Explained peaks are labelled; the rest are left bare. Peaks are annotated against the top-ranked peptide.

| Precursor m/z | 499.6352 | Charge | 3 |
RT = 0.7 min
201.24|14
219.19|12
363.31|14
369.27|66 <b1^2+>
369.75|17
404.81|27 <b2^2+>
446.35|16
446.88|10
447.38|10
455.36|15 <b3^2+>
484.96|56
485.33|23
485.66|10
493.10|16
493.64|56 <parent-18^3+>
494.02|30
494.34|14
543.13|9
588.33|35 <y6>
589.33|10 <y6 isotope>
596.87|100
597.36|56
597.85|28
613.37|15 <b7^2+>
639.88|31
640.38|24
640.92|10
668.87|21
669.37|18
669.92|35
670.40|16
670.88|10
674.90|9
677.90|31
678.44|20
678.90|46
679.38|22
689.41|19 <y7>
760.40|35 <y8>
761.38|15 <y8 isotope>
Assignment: (itraq8)-K(itraq8)ATGSATPR (good)
Elemental formula: C50[13C]14H113N19[15N]2O19 | Calculated mass: 1495.8932 Da | Precursor mass error: -6.3 ppm | Residues whose order the peaks leave open: G4-T7, P8-R9

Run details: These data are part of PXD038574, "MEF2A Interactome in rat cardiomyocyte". organism=Rattus norvegicus. Affinity purification of Flag-tagged MEF2A from primary neonatal rat cardiomyocytes was used to define the MEF2A interactome. The sample: strain: Sprague Dawley; material: primary neonatal cardiomyocytes; treatment: anti-Flag immunoprecipitation; medium: DMEM/F12 with 10% fetal bovine serum; mixed conditions: 3 Flag-MEF2A transfected and 3 non-transfected control IPs. Protease used: trypsin. The spectra come from Orbitrap Fusion, and fragmentation was by CID. The fragment scans are low resolution (about ±0.5 m/z).